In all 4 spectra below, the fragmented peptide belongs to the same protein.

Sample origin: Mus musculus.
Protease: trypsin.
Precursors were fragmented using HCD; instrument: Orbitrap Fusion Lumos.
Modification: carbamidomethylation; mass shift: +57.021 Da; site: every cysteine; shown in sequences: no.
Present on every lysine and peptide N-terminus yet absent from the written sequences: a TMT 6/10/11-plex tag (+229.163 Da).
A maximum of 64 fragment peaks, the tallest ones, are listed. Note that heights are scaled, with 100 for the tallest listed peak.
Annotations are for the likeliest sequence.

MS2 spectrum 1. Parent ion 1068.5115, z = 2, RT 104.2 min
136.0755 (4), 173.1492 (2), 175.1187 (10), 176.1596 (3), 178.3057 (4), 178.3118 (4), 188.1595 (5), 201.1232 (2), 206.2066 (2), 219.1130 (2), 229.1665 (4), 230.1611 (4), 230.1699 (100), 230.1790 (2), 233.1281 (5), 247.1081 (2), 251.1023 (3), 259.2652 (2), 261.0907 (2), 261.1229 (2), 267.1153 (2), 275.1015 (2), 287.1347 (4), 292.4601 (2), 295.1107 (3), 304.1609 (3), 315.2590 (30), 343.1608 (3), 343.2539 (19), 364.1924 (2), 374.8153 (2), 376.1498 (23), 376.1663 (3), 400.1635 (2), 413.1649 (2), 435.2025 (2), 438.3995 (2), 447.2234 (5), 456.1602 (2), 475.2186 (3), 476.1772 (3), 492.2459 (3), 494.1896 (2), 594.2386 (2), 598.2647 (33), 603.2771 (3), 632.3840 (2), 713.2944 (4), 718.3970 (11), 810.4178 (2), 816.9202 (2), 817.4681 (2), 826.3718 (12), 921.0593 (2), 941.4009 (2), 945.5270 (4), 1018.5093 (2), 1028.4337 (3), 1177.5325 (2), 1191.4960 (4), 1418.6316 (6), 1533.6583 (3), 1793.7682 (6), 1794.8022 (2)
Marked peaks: immonium Y (136.0755) | y1 (175.1187) | whole tag (230.1699) | internal-PY-CO (233.1281) | internal-YS (251.1023) | internal-ME (261.0907) | internal-PY (261.1229) | internal-YM-CO (267.1153) | y2-NH3 (287.1347) | internal-YM (295.1107) | y2 (304.1609) | a1 (315.2590) | internal-DVQ (343.1608) | b1 (343.2539) | internal-PYD (376.1498) | y3 (435.2025) | internal-PYDV (475.2186) | internal-QYSD (494.1896) | y4 (598.2647) | internal-PYDVQ (603.2771) | y5 (713.2944) | b4 (718.3970) | b5 (817.4681) | y6 (826.3718) | y7 (941.4009) | b6 (945.5270) | y8 (1028.4337) | y9 (1191.4960) | y11 (1418.6316) | y12 (1533.6583) | y14 (1793.7682)
Proposed peptide: IPYDVQYSDIDYMER
Confidence in the match: 99%
Other contenders: none close

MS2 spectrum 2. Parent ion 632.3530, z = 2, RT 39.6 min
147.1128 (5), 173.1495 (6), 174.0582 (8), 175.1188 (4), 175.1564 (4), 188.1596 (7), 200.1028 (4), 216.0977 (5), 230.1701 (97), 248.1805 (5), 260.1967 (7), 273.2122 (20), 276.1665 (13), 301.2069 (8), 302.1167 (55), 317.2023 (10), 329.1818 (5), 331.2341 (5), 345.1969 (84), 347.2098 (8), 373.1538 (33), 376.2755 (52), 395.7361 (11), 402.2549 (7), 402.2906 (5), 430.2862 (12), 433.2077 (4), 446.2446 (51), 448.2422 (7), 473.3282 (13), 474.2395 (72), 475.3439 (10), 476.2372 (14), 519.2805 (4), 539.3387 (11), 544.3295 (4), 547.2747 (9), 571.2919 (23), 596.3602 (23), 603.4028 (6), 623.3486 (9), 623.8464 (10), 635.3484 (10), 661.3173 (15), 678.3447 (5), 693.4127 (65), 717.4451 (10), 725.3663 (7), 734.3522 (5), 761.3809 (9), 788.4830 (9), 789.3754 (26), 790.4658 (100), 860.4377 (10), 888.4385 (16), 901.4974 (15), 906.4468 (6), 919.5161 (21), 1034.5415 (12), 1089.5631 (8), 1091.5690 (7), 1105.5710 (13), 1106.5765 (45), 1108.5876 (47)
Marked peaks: whole tag (230.1701) | a1 (317.2023) | b1 (345.1969) | y4^2+ (347.2098) | y1 (376.2755) | y5^2+ (395.7361) | a2 (446.2446) | b2 (474.2395) | y2 (539.3387) | b3 (571.2919) | y3 (596.3602) | p-H2O^2+ (623.3486) | p-H2O^2+ iso1 (623.8464) | y4 (693.4127) | b5 (725.3663) | y5 (790.4658) | y6-H2O (901.4974) | y6 (919.5161)
Proposed peptide: DEPPGYK
Confidence in the match: 99%
Other contenders: none close

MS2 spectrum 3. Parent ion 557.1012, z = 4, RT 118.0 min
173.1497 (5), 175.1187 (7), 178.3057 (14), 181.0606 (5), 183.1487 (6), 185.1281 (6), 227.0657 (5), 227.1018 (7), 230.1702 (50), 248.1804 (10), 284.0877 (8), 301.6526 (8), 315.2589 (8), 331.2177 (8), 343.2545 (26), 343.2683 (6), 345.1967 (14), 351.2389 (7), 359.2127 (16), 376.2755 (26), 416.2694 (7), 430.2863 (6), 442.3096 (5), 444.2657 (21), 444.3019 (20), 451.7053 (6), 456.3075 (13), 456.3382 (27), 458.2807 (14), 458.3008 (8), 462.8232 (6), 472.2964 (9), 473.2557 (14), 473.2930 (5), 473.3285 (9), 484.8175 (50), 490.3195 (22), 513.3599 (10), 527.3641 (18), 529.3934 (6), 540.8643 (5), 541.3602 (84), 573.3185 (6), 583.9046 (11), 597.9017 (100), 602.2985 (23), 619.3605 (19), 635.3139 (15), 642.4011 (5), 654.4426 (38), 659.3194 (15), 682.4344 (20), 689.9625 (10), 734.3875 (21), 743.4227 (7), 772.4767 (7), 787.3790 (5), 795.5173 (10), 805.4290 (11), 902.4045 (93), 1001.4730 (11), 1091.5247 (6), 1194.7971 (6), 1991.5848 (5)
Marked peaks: whole tag (230.1702) | b2^2+ (351.2389) | y1 (376.2755) | b4^2+ (456.3075) | y2-NH3 (473.2930) | b5^2+ (484.8175) | y2 (490.3195) | b6^2+ (541.3602) | b7^2+ (597.9017) | y3 (619.3605) | b8^2+ (654.4426) | b9^2+ (689.9625) | y4 (734.3875) | b7 (1194.7971)
Proposed peptide: KNPLGLLIALDENK
Confidence in the match: 99%
Other contenders: none close

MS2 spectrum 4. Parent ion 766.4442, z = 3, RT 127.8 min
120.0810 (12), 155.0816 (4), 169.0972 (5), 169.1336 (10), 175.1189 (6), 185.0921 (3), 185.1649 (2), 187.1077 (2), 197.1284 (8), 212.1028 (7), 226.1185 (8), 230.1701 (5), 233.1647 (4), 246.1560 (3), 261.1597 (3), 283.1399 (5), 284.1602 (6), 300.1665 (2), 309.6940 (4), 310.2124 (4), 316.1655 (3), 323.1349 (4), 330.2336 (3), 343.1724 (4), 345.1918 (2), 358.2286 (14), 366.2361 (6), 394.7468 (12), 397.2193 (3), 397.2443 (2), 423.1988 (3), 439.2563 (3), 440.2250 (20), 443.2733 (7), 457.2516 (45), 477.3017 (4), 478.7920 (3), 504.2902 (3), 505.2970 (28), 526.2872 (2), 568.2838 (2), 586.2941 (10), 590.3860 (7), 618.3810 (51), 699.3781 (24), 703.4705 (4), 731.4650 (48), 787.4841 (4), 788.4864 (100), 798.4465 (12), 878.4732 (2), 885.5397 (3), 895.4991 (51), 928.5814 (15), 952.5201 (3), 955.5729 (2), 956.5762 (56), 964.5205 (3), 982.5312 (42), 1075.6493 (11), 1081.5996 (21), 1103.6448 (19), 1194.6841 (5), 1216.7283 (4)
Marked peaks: immonium F (120.0810) | internal-GP (155.0816) | internal-PA (169.0972) | internal-PV-CO (169.1336) | y1 (175.1189) | internal-SP (185.0921) | internal-VS (187.1077) | internal-PV (197.1284) | internal-PN (212.1028) | internal-GPA (226.1185) | whole tag (230.1701) | internal-FL-CO (233.1647) | y2 (246.1560) | internal-FL (261.1597) | internal-PNA (283.1399) | internal-VSP (284.1602) | internal-PVL (310.2124) | internal-PAF (316.1655) | a1 (330.2336) | y3-NH3 (343.1724) | b1 (358.2286) | internal-LVSP (397.2443) | internal-PVLE (439.2563) | y4-NH3 (440.2250) | y4 (457.2516) | a2 (477.3017) | b2 (505.2970) | y5-H2O (568.2838) | y5 (586.2941) | a3 (590.3860) | b3 (618.3810) | y6 (699.3781) | a4 (703.4705) | b4 (731.4650) | b5 (788.4864) | y7 (798.4465) | y8-NH3 (878.4732) | b6 (885.5397) | y8 (895.4991) | a7 (928.5814) | b7 (956.5762) | y9-H2O (964.5205) | y9 (982.5312) | a8 (1075.6493) | y10 (1081.5996) | b8 (1103.6448) | y11 (1194.6841) | b9 (1216.7283)
Proposed peptide: QFLLGPAFLVSPVLEPNAR
Confidence in the match: 99%
Other contenders: none close

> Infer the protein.
Sucrase-isomaltase, intestinal (Mgam, A0A571BF69).